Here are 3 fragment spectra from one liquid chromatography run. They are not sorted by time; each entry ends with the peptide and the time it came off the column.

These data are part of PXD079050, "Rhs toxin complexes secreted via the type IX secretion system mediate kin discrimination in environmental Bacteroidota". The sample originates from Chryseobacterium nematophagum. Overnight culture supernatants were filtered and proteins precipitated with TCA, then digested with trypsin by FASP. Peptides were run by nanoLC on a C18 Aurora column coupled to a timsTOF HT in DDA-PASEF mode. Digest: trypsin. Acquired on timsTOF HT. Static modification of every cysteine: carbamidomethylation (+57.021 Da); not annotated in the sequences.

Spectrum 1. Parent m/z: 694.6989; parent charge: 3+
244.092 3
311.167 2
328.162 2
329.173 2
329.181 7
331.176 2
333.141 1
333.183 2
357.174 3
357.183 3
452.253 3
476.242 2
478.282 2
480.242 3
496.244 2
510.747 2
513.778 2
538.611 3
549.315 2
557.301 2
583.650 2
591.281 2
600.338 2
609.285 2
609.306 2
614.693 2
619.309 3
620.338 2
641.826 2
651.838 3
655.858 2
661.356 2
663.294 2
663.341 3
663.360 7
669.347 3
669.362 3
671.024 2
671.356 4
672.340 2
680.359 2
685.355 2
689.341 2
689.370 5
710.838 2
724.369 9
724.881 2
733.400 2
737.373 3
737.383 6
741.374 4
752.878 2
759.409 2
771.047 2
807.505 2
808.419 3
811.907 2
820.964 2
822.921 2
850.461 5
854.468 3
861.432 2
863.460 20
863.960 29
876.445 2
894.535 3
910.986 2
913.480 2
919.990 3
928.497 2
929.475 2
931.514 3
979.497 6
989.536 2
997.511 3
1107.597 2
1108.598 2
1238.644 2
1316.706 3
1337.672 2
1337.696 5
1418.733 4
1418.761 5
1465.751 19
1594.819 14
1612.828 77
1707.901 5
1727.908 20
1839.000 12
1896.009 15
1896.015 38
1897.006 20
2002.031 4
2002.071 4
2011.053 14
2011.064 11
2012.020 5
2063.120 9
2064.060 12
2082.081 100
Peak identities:
244.092 b3
329.181 a4
333.183 y3
357.174 b4
452.253 b5-H2O
480.242 y4
591.281 y5-H2O
609.285 y5
669.347 y11++
724.369 y12-H2O++
724.881 y12-NH3++
737.383 y6
850.461 y7
854.468 y14-H2O++
863.460 y14++
863.960 y14++ iso1
910.986 y15-H2O++
919.990 y15++
979.497 y8
997.511 y17-NH3++
1107.597 y9
1108.598 y9 iso1
1337.696 y11
1465.751 y12
1594.819 y13-H2O
1612.828 y13
1707.901 y14-H2O
1839.000 y15
1896.009 y16
1897.006 y16 iso1
2011.053 y17
2082.081 precursor
Rank 1: ADGLIFQTEKQ(deam)LKEFGEK (prob. 99%)
Recorded at 45.4 min

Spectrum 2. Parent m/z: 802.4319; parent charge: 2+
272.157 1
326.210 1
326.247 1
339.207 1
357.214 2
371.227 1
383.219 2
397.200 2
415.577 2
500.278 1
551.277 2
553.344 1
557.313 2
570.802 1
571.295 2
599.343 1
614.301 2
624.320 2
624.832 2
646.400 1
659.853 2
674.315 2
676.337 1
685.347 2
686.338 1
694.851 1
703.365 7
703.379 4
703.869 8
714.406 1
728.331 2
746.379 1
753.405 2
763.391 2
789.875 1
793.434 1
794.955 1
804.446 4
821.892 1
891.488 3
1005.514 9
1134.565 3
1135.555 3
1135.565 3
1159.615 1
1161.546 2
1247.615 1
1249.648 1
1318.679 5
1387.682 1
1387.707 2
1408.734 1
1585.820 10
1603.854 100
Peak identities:
339.207 b4-H2O
357.214 b4
371.227 internal VSAL
570.802 b11-H2O++
571.295 b11-NH3++
599.343 b6
624.320 y11++
659.853 y12++
685.347 b13-NH3++
694.851 y13-NH3++
703.365 y13++
703.869 y13++ iso1
763.391 y7
793.434 precursor-H2O++
891.488 y8
1005.514 y9
1134.565 y10
1135.565 y10 iso1
1318.679 y12
1387.707 y13-H2O
1603.854 precursor
Rank 1: VVSALQ(deam)NKSETVEAK (prob. 99%)
Recorded at 22.7 min

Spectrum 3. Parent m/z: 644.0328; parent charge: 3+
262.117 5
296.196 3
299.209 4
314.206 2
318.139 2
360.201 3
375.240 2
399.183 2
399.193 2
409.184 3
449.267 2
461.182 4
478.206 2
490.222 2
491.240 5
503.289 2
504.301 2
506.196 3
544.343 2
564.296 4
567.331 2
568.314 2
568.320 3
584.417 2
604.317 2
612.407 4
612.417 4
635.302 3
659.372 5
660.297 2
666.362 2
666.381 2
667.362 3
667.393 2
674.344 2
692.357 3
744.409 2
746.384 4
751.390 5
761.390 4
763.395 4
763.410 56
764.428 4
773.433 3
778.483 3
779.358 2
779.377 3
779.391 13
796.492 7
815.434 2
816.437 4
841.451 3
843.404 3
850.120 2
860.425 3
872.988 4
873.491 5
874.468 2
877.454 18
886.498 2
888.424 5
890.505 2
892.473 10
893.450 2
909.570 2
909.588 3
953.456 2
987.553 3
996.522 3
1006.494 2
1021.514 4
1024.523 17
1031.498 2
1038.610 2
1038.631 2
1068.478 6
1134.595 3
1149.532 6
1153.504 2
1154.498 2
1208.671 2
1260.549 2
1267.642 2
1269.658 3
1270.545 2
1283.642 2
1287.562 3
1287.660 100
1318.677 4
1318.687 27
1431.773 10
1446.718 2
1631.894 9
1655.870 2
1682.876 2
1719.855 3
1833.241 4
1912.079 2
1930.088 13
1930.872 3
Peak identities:
296.196 internal ISI-H2O
299.209 b3
314.206 internal ISI
449.267 y4
564.296 y5
584.417 a6
612.407 b6
674.344 y6-H2O
692.357 y6
761.390 y7-H2O
764.428 y14-NH3++
778.483 b8-H2O
779.391 y7
796.492 b8
816.437 y15++
872.988 y16++
873.491 y16++ iso1
874.468 y8-H2O
892.473 y8
909.570 b9
1021.514 y9
1038.610 b10
1134.595 y10
1318.687 y12
1431.773 y13
1631.894 y15
1655.870 b16
1930.088 precursor
Rank 1: GKISILPSLQ(deam)LSQDSSKK (prob. 99%)
Recorded at 38.9 min